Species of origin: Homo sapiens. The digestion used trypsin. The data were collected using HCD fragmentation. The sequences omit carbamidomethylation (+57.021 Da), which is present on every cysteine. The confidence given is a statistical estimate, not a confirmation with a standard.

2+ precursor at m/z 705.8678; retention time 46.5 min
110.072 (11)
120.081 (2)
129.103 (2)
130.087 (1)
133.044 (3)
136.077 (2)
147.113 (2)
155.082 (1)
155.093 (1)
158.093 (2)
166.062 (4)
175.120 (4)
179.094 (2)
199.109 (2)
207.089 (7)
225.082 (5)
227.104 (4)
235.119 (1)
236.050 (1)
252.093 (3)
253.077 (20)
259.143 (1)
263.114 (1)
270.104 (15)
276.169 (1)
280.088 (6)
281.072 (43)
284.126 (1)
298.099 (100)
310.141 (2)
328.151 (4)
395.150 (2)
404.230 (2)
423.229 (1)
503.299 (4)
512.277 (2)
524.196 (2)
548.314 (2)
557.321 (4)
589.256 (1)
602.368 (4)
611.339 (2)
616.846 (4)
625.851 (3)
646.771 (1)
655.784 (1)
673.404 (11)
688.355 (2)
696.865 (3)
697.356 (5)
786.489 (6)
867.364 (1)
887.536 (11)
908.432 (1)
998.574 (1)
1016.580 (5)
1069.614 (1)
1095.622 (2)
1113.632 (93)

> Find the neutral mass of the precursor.
1409.721 Da, where the mass equals 2 times (m/z − 1.00728).

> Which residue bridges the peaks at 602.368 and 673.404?
Between the peaks lies a gap of 71.036, matching alanine (A), for which the residue mass is 71.037.

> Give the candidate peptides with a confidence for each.
#1 CHPQ[+0.9840]TIAVVQTR, probability 99%

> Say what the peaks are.
imm H (110.072) | a1 (133.044) | y1-NH3 (158.093) | y1 (175.120) | int(PQ[+0.9840]-CO) (199.109) | int(PQ[+0.9840]) (227.104) | int(HP) (235.119) | y2-NH3 (259.143) | a2 (270.104) | y2 (276.169) | b2-H2O (280.088) | b2 (298.099) | int(PQ[+0.9840]T-H2O) (310.141) | int(PQ[+0.9840]T) (328.151) | b3 (395.150) | y3 (404.230) | y4 (503.299) | int(PQ[+0.9840]TIA) (512.277) | b4 (524.196) | y10-H2O^2 (548.314) | y10^2 (557.321) | y5 (602.368) | y11-H2O^2 (616.846) | y11^2 (625.851) | y6 (673.404) | precursor-H2O^2 (696.865) | precursor-NH3^2 (697.356) | y7 (786.489) | y8 (887.536) | b8 (908.432) | y9-H2O (998.574) | y9 (1016.580) | y10-H2O (1095.622) | y10 (1113.632)

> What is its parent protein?
Glycine dehydrogenase (decarboxylating), mitochondrial (GLDC, P23378), residues 225 to 236.

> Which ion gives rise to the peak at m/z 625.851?
The signal at m/z 625.851 is annotated y11^2: the last 11 residues (HPQTIAVVQTR), charge 2+.

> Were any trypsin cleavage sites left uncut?
No missed sites.